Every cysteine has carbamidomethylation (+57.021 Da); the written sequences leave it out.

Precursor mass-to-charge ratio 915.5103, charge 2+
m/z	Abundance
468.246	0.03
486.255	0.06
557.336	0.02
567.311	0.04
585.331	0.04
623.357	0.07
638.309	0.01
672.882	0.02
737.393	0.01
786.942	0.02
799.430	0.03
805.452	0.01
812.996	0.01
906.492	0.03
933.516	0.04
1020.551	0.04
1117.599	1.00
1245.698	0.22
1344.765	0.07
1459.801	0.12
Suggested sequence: GTVLDVKPSPVVAAFSSR 0.90
Share of listed intensity explained: 96%
Residues whose order the peaks leave open: G1-V3, P10-V11, V12-R18
Interpreted peaks:
737.393 → y7
933.516 → y9
1020.551 → y10
1117.599 → y11
1245.698 → y12
623.357 → y12^2
1344.765 → y13
672.882 → y13^2
1459.801 → y14
786.942 → y15^2
486.255 → b5
585.331 → b6
468.246 → b5-18
567.311 → b6-18
906.492 → p-18^2

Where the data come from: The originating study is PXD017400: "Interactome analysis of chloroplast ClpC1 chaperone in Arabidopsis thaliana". Organism of origin: Arabidopsis thaliana. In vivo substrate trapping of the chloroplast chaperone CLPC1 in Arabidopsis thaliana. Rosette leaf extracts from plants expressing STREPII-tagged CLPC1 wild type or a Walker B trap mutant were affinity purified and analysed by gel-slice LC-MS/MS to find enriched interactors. Sample details: material: rosette leaf, StrepTactin affinity eluate. Digest: trypsin. MS instrument: Q Exactive.